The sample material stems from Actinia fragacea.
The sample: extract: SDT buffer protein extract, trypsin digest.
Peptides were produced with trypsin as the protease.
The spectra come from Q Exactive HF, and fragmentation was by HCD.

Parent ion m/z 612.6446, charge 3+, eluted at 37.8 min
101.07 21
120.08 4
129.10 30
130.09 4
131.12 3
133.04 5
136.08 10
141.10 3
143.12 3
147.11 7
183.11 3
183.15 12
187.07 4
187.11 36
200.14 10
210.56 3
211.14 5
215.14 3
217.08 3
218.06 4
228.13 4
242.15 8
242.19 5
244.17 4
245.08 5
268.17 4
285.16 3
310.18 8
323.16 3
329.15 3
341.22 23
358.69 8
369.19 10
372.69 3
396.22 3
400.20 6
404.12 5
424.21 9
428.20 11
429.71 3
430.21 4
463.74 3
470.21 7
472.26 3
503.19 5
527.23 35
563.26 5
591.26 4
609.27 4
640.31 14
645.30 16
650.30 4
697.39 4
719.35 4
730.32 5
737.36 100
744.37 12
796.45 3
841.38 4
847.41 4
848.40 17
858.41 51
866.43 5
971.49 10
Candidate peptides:
- LKGAC(cam)DVNIQPIGC(cam)YK | near certain
Chemical formula: C79H130N22O24S2; Calculated monoisotopic mass: 1834.9070 Da; Error: +2.7 ppm; Share of listed intensity explained: 72%; Bond coverage: 11 of 15; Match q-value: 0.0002; Protein match: Uncharacterized protein LOC116288607 (LOC116288607, A0A6P8HF99); Location: 281-296; Neutral mass: 1834.912 Da; Residues whose order the peaks leave open: L1-K2, G3-D6
Matched peaks: 101.07 [immonium Q] | 129.10 [y1-H2O] | 130.09 [y1-NH3] | 133.04 [immonium C(cam)] | 136.08 [immonium Y] | 141.10 [b3-H2O(2+)] | 147.11 [y1] | 183.15 [internal-PI-CO] | 200.14 [internal-NI-CO] | 211.14 [internal-PI] | 218.06 [internal-GC(cam)] | 228.13 [internal-NI] | 242.15 [internal-IQ] | 242.19 [b2] | 268.17 [internal-PIG] | 310.18 [y2] | 323.16 [b6(2+)] | 329.15 [internal-DVN] | 369.19 [y6(2+)] | 372.69 [b7(2+)] | 396.22 [internal-QPIG] | 404.12 [internal-GAC(cam)D] | 428.20 [internal-PIGC(cam)] | 429.71 [b8(2+)] | 470.21 [y3] | 527.23 [y4] | 591.26 [internal-PIGC(cam)Y] | 640.31 [y5] | 645.30 [b6] | 737.36 [y6] | 744.37 [b7] | 841.38 [b8-NH3] | 848.40 [y7-NH3] | 858.41 [b8] | 971.49 [b9]